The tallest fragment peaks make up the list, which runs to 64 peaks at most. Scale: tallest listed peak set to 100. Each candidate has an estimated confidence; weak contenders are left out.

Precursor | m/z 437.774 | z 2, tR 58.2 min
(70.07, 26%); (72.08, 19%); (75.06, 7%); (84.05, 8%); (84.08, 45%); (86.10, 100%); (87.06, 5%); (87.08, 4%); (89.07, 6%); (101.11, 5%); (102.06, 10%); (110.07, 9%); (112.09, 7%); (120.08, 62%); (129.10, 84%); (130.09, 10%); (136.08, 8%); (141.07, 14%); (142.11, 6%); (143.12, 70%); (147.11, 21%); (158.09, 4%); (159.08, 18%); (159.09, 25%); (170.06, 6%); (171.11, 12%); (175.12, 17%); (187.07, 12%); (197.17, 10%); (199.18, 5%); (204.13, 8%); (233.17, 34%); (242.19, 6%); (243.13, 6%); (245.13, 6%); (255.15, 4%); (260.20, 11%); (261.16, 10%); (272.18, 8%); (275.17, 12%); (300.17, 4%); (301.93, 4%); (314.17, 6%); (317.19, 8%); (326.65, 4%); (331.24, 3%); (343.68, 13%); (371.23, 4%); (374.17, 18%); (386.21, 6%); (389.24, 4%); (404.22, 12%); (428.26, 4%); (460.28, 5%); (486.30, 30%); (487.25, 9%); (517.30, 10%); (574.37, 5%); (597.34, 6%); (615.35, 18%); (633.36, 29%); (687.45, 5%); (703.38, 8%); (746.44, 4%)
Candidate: KLPFEIK (confidence 98%)
Formula: C43H71N9O10; Theoretical neutral mass: 873.5324 Da; Intensity explained: 53%
Marked peaks: 70.07 [immonium P]; 84.05 [immonium E-H2O]; 84.08 [immonium K-NH3]; 86.10 [immonium L/I]; 101.11 [a1]; 102.06 [immonium E]; 120.08 [immonium F]; 129.10 [y1-H2O]; 130.09 [y1-NH3]; 147.11 [y1]; 242.19 [b2]; 260.20 [y2]; 317.19 [y5^2]; 371.23 [y3-H2O]; 374.17 [int PFE]; 389.24 [y3]; 486.30 [b4]; 597.34 [b5-H2O]; 615.35 [b5]; 633.36 [y5]; 746.44 [y6]

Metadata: Sampled organism(s): Homo sapiens. Urea denaturation and sonication, DTT reduction, iodoacetamide alkylation, LysC/trypsin overnight digestion, C18 StageTip cleanup; label-free LC-MS/MS on Orbitrap instruments. Recorded for this sample: time: 7 h; method: label-free. Digestion of the proteins employed trypsin. Fragmentation used: HCD.